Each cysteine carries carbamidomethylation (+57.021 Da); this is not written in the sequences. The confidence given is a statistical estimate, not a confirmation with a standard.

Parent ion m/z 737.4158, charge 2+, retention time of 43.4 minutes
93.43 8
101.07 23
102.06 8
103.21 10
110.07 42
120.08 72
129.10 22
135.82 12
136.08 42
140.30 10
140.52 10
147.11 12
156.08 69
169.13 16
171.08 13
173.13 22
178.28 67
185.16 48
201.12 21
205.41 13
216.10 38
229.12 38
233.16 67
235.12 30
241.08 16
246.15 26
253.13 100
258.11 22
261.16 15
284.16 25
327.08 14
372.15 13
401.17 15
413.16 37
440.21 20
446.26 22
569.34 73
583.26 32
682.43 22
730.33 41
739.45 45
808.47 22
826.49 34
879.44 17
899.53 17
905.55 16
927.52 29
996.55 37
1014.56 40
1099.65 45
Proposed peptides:
1. RLIADLGSTSITNL: 0.99
Modifications: none
Chemical formula: C63H112N18O22
Calculated monoisotopic mass: 1472.8199 Da
Protein: Protein FAM3C (FAM3C, Q92520)
Position in protein: 163-176
Order taken from the database: R1-D5, I11-T12, N13-L14
Fragment ions: 246.15 -> y2; 569.34 -> b5; 682.43 -> b6; 739.45 -> b7; 826.49 -> b8; 927.52 -> b9; 1014.56 -> b10; 229.12 -> y2-NH3; 808.47 -> b8-H2O; 996.55 -> b10-H2O; 899.53 -> a9

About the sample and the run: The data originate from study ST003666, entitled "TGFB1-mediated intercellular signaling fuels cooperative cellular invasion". Biological source: Homo sapiens. Conditions of this sample: material: conditioned medium; strain: leader subpopulation. Protease used: trypsin. Fragmentation was carried out by HCD, with Thermo Orbitrap Fusion Lumos Tribrid as the instrument.